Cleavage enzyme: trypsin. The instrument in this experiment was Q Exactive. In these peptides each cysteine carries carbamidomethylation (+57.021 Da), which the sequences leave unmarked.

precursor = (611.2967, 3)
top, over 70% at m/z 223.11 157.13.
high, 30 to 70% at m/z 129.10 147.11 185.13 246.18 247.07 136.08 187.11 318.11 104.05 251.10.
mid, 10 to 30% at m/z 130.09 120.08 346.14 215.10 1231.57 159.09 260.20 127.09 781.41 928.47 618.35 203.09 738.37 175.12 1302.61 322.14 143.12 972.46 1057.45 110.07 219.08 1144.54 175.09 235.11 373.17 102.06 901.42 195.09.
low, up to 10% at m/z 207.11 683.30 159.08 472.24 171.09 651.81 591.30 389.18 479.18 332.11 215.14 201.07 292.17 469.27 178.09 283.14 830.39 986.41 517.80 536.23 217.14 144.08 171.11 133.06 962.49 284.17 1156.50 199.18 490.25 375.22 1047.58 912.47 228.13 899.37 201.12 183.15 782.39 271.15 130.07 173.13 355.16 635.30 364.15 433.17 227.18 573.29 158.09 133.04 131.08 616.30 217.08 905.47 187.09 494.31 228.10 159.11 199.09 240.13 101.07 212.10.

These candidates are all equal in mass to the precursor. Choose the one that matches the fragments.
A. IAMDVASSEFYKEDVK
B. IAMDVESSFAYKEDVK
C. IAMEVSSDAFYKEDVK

Answer: A
Matching b and y ions: 12 for A, 8 for B and 7 for C.

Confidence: confident
Ions assigned:
immonium E 102.06
immonium M 104.05
immonium F 120.08
y1-18 129.10
y1-17 130.09
immonium Y 136.08
y1 147.11
a2 157.13
b2 185.13
y2 246.18
AMD internal 318.11
MDV internal 346.14
KED-18 internal 355.16
SEF internal 364.15
KED internal 373.17
y4-18 472.24
y4 490.25
YKED internal 536.23
y10^2 616.30
y5 618.35
y11^2 651.81
y6 781.41
y7 928.47
y9 1144.54
y10 1231.57
y11 1302.61